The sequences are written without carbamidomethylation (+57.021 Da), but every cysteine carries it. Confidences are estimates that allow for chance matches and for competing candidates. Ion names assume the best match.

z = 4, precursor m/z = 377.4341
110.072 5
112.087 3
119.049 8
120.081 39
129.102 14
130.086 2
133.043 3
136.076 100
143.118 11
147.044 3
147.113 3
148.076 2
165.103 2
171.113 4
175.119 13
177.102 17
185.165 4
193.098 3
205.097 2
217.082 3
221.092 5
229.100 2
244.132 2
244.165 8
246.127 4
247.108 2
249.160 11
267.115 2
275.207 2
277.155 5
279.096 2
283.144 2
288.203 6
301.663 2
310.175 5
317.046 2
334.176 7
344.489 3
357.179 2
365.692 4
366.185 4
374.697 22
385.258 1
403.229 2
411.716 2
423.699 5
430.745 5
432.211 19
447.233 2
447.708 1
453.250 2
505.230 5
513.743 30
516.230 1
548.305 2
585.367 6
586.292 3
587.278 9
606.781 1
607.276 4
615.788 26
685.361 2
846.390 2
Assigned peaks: 136.076 -> imm. Y | 120.081 -> imm. F | 513.743 -> y7++ | 615.788 -> y9++ | 374.697 -> y5++ | 432.211 -> y6++ | 177.102 -> internal GF-CO | 175.119 -> y1+ | 249.160 -> a2+ | 587.278 -> y8++ | 334.176 -> b3+ | 277.155 -> b2+ | 310.175 -> y4++ | 505.230 -> y7-NH3++ | 221.092 -> internal YG | 423.699 -> y6-NH3++ | 366.185 -> y5-NH3++ | 365.692 -> y5-H2O++ | 607.276 -> y9-NH3++ | 112.087 -> imm. R-NH3 | 133.043 -> imm. C(cam) | 193.098 -> internal YG-CO | 205.097 -> internal GF | 301.663 -> y4-NH3++ | 846.390 -> y6-NH3+ | 279.096 -> internal YD | 606.781 -> y9-H2O++
Proposed sequence: IYGFYDECKRR
Confidence: secure, 99%
Precursor error: -0.8 ppm
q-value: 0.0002
Neutral mass: 1505.707 Da
Stretches of unproven order: I1-Y2, C8-R10

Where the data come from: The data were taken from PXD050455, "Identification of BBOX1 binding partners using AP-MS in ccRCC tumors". This one is from Homo sapiens. Sample conditions: material: cell-derived xenograft tumor; extract: HA-agarose immunoprecipitate, tryptic digest. Proteolytic enzyme: trypsin. Instrument: Q Exactive HF (fragmentation by HCD).